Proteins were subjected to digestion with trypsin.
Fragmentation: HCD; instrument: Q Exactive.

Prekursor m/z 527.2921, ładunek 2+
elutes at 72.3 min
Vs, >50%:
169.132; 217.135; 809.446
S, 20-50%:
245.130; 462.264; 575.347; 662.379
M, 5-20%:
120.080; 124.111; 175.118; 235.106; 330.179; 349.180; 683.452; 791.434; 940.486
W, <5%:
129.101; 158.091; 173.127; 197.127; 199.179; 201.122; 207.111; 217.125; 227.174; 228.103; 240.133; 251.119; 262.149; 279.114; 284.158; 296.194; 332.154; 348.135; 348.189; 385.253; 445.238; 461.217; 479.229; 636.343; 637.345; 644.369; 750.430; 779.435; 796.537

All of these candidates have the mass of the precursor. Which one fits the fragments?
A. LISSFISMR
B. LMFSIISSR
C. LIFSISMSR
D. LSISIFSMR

Answer: B, LMFSIISSR.

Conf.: 99%
What each peak is:
| m/z | ion |
|---|---|
| 175.12 | y1 |
| 262.15 | y2 |
| 349.18 | y3 |
| 462.26 | y4 |
| 575.35 | y5 |
| 662.38 | y6 |
| 809.45 | y7 |
| 940.49 | y8 |
| 245.13 | b2 |
| 479.23 | b4 |
| 158.09 | y1-NH3 |
| 332.15 | y3-NH3 |
| 445.24 | y4-NH3 |
| 644.37 | y6-H2O |
| 791.43 | y7-H2O |
| 461.22 | b4-H2O |
| 217.14 | a2 |
| 173.13 | SI-CO internal |
| 199.18 | II-CO internal |
| 201.12 | SI internal |
| 207.11 | FS-CO internal |
| 227.17 | II internal |
| 235.11 | FS internal |
| 251.12 | MF-CO internal |
| 279.11 | MF internal |
| 330.18 | FSI-H2O internal |
| 348.19 | FSI internal |
| 120.08 | imm F |